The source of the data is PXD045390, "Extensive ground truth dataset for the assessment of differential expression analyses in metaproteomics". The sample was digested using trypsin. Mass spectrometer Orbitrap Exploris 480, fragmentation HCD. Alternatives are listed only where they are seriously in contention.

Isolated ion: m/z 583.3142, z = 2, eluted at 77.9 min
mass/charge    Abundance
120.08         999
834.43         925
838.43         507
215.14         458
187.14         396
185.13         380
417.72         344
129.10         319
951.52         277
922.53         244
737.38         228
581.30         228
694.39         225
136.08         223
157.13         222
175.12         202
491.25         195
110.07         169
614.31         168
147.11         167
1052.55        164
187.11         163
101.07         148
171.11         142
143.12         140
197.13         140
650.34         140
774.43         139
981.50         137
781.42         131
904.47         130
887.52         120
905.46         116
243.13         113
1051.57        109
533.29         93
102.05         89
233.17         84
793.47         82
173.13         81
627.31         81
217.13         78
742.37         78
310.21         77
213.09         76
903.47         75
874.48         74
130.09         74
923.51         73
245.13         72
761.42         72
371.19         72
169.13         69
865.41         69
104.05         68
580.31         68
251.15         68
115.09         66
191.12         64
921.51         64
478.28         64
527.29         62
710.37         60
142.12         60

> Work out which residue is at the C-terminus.
Arginine, i.e. R.

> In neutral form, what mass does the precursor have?
Evaluating 2 × (m/z − 1.00728) gives 1164.614 Da.

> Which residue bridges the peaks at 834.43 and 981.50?
Here the gap is 147.07, a match for phenylalanine (F) with its residue mass of 147.07.

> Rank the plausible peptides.
LAFPSSLSSTR
Confidence in the match: 0.99

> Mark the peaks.
imm(F) (120.08) | a(2) (157.13) | y(1) (175.12) | b(2) (185.13) | y(8)(2+) (417.72) | y(9)(2+) (491.25) | y(6) (650.34) | y(7) (737.38) | y(8) (834.43) | y(9) (981.50)

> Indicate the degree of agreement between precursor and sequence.
The computed m/z is 583.3142; the error is therefore 0.0 ppm.

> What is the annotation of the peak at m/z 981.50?
The identity of the m/z 981.50 peak is y(9): the last 9 residues (FPSSLSSTR), charge 1+.

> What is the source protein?
Transcriptional activator protein (pRL110482, Q1M5Q4, Rhizobium johnstonii), residues 128 to 138 (shared; other genes: 7).

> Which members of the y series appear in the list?
y1, y6, y7, y8 and y9.